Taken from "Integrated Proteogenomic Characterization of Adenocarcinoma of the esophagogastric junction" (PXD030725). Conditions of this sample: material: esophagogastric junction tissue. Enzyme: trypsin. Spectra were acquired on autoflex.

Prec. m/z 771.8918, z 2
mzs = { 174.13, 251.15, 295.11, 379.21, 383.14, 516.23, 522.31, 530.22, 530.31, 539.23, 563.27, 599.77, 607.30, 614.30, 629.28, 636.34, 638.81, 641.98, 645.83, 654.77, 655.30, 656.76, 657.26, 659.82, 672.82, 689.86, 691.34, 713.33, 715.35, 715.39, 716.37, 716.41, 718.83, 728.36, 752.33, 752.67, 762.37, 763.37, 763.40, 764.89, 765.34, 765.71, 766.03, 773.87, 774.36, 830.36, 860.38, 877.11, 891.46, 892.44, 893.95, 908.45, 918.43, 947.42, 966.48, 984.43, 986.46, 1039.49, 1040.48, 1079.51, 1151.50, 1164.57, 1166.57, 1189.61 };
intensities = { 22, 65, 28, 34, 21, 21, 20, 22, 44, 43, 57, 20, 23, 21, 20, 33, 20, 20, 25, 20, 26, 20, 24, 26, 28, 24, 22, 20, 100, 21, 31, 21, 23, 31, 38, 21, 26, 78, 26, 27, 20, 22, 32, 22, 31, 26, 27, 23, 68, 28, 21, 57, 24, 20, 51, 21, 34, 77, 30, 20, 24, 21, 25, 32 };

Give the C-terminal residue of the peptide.
Lysine, K.

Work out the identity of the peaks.
b2 (251.15) | b3 (379.21) | b4 (539.23) | y6 (691.34) | y12++ (715.35) | p-NH3++ (763.37) | y8 (891.46) | b8 (966.48) | b9-H2O (1079.51) | y10 (1164.57)

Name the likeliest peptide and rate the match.
IHQC[Carbamidomethyl]ISINMLADK (confidence 0.99)

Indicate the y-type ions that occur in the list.
y6, y8, y10 and y12.

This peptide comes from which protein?
Eukaryotic translation initiation factor 3 subunit E (EIF3E, P60228), residues 347 to 359.